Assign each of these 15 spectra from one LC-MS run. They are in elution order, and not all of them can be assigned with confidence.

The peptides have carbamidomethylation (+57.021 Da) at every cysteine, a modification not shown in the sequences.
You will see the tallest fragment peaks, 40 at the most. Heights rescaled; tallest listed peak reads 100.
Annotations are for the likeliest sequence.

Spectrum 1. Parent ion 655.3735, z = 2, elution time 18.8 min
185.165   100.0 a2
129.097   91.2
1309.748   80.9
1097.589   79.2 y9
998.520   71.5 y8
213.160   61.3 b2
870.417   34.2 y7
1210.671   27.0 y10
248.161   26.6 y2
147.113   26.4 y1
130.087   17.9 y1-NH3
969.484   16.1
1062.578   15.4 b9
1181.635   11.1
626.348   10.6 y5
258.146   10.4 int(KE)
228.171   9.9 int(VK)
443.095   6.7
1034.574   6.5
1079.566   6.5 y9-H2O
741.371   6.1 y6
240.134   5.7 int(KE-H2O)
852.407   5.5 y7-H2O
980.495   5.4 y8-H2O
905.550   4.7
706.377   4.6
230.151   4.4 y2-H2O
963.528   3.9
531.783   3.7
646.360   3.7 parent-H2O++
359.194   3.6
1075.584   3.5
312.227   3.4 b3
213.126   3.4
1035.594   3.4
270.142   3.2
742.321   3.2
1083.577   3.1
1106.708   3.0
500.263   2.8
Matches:
- VLVKEDKVETK and a sodium ion in place of a proton (+21.982 Da), position not fixed by the fragments (90%)
Protein: Co-chaperonin GroES (groS, A0A0B7H2J8)
Location: 10-20

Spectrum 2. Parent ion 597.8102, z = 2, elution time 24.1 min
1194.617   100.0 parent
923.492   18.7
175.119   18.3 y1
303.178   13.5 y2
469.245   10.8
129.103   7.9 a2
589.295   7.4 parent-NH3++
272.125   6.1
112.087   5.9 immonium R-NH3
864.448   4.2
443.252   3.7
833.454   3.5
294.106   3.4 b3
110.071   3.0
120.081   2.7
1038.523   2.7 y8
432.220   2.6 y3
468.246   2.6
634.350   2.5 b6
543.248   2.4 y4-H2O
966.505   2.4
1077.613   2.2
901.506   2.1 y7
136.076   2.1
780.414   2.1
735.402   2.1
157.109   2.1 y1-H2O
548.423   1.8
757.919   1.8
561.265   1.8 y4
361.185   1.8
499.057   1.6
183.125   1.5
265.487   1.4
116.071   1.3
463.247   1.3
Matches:
- VGDVLKEEQR + a sodium ion in place of a proton (+21.982 Da) (site open) (90%)
Protein: Polyribonucleotide nucleotidyltransferase (pnp, A0A0B7H0R7)
Location: 660-669

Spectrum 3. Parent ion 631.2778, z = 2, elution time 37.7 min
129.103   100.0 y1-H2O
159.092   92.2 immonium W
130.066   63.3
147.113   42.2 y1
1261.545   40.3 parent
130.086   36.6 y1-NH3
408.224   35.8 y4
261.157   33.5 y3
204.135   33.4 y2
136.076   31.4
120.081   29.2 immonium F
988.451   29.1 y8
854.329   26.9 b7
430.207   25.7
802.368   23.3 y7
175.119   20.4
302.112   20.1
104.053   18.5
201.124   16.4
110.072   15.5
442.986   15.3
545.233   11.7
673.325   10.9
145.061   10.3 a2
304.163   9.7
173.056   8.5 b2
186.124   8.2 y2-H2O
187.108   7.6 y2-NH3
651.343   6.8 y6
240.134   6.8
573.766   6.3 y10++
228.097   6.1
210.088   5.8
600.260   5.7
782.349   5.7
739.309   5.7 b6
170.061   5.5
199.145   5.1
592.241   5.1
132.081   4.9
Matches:
- DGTWEKDFGGK + a sodium ion in place of a proton (+21.982 Da) (site open) (90%)
Protein: BMP family ABC transporter substrate-binding protein (FUT82_12460, A0AAE6M7N3)
Location: 292-302

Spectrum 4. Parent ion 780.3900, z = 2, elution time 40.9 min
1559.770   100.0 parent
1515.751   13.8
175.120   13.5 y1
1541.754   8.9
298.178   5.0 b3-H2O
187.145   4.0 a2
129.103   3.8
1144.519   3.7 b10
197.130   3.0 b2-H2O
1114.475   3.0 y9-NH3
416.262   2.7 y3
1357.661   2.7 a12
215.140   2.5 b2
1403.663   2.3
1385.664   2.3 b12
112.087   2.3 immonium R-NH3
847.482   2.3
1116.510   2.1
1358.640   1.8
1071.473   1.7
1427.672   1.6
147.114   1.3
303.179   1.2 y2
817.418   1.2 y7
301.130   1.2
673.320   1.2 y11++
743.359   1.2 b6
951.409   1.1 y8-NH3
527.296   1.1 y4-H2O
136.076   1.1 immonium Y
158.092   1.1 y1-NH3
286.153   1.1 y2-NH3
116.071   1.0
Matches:
- ITTIYEGTNEIQR, carrying a sodium ion in place of a proton (+21.982 Da) at an undetermined site (40%)

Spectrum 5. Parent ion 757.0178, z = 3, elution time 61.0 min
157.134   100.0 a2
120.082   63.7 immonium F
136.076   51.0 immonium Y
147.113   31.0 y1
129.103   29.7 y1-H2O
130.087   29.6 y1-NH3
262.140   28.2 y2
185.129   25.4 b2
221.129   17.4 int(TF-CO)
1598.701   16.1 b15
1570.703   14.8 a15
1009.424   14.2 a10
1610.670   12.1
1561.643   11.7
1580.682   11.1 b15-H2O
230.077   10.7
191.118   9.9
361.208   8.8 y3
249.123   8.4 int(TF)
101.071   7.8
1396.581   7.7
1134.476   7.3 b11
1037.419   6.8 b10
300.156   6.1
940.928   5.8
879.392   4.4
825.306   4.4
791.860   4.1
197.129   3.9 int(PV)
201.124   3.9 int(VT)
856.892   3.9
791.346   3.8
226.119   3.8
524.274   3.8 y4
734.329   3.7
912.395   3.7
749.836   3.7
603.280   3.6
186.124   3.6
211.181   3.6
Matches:
- AIDNVGNVSEPVTYTFYVDK with a calcium ion in place of two protons (+37.947 Da); the site is not settled (40%)

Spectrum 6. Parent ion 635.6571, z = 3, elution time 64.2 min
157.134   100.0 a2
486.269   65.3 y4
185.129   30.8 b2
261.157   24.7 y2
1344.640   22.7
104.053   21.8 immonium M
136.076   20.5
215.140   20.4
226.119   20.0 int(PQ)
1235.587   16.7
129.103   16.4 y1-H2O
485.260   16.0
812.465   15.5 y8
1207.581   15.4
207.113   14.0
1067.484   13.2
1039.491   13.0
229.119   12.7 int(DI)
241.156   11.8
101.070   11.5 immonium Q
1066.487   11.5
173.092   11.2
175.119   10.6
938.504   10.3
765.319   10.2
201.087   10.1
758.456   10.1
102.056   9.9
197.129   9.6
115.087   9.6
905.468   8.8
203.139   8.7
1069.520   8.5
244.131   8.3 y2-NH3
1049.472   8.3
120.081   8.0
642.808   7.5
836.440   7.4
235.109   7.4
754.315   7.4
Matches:
- AIADIDAAMQAAAALPQNK with a sodium ion in place of a proton (+21.982 Da) (unlocalised) (40%)

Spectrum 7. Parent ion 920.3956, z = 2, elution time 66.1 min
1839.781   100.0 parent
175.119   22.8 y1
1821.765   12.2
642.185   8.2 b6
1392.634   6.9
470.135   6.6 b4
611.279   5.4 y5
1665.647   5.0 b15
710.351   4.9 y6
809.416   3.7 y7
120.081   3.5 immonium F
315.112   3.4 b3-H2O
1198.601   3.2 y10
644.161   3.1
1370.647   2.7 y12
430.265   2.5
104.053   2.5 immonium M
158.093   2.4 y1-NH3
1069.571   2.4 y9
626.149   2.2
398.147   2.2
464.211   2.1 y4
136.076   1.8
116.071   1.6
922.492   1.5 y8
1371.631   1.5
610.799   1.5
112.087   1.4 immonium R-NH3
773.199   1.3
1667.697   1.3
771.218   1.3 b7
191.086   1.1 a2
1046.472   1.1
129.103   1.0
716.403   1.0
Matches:
- MSNDGDEFIVVFSSDR with a sodium ion in place of a proton (+21.982 Da); the site is not settled (90%)
Protein: Selenium metabolism protein YedF (yedF, A0A0B7GUF4)
Location: 80-95

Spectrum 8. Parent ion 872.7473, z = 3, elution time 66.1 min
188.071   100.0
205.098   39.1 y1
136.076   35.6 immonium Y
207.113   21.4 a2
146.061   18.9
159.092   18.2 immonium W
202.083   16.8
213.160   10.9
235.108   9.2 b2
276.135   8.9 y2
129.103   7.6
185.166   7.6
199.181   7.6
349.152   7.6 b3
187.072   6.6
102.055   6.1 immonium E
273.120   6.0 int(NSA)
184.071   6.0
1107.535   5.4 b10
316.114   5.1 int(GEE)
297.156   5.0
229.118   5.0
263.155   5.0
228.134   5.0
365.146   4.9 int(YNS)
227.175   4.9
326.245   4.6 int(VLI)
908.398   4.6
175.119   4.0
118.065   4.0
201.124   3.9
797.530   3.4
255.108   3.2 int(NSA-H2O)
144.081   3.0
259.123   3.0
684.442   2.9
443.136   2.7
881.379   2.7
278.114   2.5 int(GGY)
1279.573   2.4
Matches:
- AYNSTNSQKLN[+0.9840]GGYGEEVLINSAW (65%)
- AYNSTNSQKLNGGYGEEVLIN[+0.9840]SAW (5%)

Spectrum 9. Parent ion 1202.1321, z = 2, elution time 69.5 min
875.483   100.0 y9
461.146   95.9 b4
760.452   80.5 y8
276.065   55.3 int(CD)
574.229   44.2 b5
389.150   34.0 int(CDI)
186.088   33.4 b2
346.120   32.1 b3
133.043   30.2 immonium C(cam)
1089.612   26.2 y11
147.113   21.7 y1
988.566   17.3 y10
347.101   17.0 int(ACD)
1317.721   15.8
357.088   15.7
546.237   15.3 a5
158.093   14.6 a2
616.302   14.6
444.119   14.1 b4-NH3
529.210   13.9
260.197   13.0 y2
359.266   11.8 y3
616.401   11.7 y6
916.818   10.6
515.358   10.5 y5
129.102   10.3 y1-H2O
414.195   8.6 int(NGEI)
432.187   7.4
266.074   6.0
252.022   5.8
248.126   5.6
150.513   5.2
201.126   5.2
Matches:
- NACDILTNGEIITLN[+0.9840]GSTGVVLK (99%)
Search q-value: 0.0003
Protein: Pyruvate kinase (pyk, A0AAE6M8U2)
Location: 558-580
Stretches of unproven order: N1-A2, L6-I12, G16-S17, G19-V20

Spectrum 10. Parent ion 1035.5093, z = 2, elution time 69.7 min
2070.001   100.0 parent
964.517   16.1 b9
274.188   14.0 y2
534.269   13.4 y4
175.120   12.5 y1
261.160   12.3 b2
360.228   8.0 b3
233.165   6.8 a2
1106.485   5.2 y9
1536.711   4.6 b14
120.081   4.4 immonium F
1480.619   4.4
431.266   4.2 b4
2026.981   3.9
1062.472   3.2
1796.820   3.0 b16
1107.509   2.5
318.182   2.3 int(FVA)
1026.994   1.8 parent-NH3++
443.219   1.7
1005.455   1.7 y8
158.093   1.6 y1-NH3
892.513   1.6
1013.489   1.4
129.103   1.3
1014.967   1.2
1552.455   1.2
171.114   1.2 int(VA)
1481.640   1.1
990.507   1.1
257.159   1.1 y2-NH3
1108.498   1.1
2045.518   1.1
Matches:
- LFVAVPSLDTPVCDMEVR, carrying a sodium ion in place of a proton (+21.982 Da) at an undetermined site (40%)

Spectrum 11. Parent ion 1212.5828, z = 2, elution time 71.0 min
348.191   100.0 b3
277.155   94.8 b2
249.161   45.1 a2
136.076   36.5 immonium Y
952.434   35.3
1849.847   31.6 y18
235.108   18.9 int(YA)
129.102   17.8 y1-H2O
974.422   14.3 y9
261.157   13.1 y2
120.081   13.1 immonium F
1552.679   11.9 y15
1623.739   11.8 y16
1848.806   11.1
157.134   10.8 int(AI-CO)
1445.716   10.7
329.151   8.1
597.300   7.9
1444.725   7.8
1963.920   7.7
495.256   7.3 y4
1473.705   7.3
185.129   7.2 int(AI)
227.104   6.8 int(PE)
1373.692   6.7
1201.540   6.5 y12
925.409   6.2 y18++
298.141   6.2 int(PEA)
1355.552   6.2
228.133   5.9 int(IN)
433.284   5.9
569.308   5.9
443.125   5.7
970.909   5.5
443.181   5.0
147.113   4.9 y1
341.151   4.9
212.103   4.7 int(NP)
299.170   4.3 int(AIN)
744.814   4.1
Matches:
- LYAINPEAGFFGVAPGTSDFSNK and a sodium ion in place of a proton (+21.982 Da), position not fixed by the fragments (40%)

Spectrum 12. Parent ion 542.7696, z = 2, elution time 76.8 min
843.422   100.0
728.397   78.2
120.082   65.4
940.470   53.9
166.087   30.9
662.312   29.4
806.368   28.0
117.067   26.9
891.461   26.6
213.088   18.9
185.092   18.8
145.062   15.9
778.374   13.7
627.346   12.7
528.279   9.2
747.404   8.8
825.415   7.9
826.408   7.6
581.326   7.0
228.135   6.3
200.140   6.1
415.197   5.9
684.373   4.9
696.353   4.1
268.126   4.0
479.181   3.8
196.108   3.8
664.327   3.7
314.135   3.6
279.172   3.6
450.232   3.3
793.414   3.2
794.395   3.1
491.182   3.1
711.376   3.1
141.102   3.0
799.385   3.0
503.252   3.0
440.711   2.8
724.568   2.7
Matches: unassigned

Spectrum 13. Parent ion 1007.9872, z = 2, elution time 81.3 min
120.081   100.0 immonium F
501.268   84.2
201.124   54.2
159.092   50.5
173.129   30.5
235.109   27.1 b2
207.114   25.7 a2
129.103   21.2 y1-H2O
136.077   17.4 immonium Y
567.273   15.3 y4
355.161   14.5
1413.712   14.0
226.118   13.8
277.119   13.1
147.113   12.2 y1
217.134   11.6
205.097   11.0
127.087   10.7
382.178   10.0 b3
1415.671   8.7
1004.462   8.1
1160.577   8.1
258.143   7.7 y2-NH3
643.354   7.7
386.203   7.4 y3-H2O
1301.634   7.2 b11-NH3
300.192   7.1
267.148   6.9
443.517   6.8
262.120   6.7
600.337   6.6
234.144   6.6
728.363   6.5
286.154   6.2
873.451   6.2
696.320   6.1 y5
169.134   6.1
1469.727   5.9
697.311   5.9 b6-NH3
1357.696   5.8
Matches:
- SFFFNALTNYLEYEQK with an M+1 precursor (80%)
- SFFFNALTN[+0.9840]YLEYEQK (5%)
Deamidation and a 13C precursor both add about 1 Da.
Protein: ATP-binding cassette domain-containing protein (FUT82_12465, A0AAE6M8A9)
Location: 33-48

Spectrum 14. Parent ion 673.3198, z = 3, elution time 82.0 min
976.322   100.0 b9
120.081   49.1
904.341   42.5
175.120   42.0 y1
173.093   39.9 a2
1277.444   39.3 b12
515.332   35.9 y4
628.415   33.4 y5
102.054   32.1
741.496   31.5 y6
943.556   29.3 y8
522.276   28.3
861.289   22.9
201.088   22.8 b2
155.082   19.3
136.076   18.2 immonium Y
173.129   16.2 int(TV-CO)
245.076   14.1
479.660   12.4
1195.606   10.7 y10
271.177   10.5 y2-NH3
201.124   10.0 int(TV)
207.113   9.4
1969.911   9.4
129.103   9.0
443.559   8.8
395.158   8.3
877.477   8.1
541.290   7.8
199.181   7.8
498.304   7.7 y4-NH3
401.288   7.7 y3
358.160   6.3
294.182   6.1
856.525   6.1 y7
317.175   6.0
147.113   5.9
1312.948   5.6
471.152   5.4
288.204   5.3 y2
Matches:
- AEGTVYSDDVSDLLNLIR with a calcium ion in place of two protons (+37.947 Da) (unlocalised) (90%)
Protein: Chemotaxis protein CheA (cheA, A0A0B7GWL2)
Location: 110-127

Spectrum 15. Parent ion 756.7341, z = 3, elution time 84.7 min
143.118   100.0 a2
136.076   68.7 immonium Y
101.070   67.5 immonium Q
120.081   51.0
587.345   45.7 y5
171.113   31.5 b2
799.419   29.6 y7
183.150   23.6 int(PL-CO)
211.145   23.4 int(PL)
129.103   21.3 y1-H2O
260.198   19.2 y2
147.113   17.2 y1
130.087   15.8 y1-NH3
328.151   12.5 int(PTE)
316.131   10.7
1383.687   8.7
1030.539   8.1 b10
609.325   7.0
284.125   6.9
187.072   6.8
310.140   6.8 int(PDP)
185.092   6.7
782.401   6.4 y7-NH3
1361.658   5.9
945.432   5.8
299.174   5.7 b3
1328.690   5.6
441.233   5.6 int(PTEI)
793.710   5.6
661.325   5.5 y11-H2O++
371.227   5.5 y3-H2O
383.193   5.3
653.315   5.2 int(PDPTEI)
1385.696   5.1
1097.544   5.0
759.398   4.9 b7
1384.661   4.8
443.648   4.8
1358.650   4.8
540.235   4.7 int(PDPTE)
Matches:
- GIQPLLDAVTYYLPDPTEIK plus a sodium ion in place of a proton (+21.982 Da), site not determined (40%)

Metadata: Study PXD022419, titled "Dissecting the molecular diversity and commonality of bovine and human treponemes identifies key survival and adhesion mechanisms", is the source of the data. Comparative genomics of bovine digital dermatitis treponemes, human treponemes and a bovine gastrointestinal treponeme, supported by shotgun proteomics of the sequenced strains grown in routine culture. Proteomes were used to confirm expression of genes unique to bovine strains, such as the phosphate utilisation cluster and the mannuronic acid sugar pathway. The sample: material: cell pellet. Peptides were generated by digestion with trypsin. Instrument: Q Exactive.